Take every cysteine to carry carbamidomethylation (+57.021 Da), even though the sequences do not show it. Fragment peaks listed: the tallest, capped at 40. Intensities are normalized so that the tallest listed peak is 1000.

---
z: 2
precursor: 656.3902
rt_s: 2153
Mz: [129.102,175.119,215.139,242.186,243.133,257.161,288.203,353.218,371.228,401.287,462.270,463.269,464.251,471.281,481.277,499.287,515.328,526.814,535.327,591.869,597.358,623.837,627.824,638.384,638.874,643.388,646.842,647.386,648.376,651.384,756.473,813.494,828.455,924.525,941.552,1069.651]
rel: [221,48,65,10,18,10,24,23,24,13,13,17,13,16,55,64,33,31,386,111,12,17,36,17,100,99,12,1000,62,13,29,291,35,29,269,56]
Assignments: 175.119 = y_1 +R | 288.203 = y_2 +L | 401.287 = y_3 +L | 515.328 = y_4 +N | 643.388 = y_5 +Q | 756.473 = y_6 +I | 813.494 = y_7 +G | 941.552 = y_8 +Q | 471.281 = y_8++ | 1069.651 = y_9 +K | 535.327 = y_9++ | 591.869 = y_10++ +I | 243.133 = b_2 +EI | 371.228 = b_3 +K | 499.287 = b_4 +Q | 924.525 = y_8-NH3 | 526.814 = y_9-NH3++ | 353.218 = b_3-H2O | 481.277 = b_4-H2O | 651.384 = b_6-H2O | 215.139 = a_2 | 647.386 = p-H2O++ | 242.186 = internal-IK | 257.161 = internal-KQ
Top candidate: EIKQGIQNLLR
Assignment confidence: confident
Not ruled out: none
Elemental formula: C57H102N18O17; Precursor error: -0.9 ppm; Share of listed intensity explained: 83%; Precursor neutral mass: 1310.766 Da

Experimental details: Conditions of this sample: run type: standard. Fragmentation | HCD. Source: synthetic peptides.